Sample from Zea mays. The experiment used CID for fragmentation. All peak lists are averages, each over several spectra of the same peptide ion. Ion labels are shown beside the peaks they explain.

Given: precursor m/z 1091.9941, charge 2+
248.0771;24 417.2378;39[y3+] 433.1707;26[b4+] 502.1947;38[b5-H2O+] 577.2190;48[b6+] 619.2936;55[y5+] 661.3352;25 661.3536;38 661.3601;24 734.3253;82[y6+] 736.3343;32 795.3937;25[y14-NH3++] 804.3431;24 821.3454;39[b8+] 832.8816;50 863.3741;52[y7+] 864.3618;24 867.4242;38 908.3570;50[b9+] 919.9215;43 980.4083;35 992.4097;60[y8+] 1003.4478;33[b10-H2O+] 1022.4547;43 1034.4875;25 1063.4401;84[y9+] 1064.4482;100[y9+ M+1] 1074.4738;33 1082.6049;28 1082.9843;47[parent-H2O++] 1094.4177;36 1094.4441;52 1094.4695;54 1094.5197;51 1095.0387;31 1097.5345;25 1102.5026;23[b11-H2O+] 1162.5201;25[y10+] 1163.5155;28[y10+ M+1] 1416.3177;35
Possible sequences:
* MDVSSGPFSLVAEEDSDELR [confident]
Mods: none
Elemental formula: C91H143N23O37S
Monoisotopic mass: 2181.9736 Da
Bonds covered: 11 of 19
Stretches of unproven order: M1-S4, S5-G6, P7-F8, S16-D17, E18-R20